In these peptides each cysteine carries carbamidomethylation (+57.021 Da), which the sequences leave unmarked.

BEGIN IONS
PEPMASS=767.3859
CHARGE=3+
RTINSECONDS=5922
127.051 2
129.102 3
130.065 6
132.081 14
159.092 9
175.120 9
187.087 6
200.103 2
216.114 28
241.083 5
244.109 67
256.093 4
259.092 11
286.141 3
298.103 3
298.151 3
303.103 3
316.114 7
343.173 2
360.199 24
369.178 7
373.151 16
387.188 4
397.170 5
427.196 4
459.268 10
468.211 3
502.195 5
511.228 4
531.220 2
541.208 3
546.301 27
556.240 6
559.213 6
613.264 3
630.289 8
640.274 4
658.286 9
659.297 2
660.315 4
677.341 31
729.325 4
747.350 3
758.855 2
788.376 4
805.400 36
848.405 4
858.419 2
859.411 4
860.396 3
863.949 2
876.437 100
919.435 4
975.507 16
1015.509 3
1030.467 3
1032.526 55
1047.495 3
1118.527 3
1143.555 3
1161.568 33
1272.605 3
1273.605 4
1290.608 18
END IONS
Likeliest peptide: QVQEAIAGISNAAQATSPTDEAK
Match confidence: high
Modified residues: none; Mass error: +2.9 ppm; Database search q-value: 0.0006; Source protein: Catenin alpha-2 (CTNNA2, P26232); Location: 246-268
Matched peaks:
ion	m/z
y6	660.315
y8	848.405
y9	919.435
b4-NH3	468.211
y7	747.350
y10-NH3	1030.467
y1-H2O	129.102
y11	1118.527
y10	1047.495
Probably mixed in: GWEEGVAQMSVGQR (2+), giving y1 175.120, b2 244.109, y3 360.199, b3 373.151, y4 459.268, b4 502.195, y5 546.301, b5 559.213, b6 658.286, y6 677.341, y7 805.400, y8 876.437, y9 975.507, y10 1032.526, y11 1161.568, y12 1290.608

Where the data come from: Taxon: Homo sapiens. Recorded for this sample: material: brain tissue; clinical group: idiopathic Parkinson's disease. The digesting enzyme was trypsin. Which instrument and fragmentation? Q Exactive HF and HCD.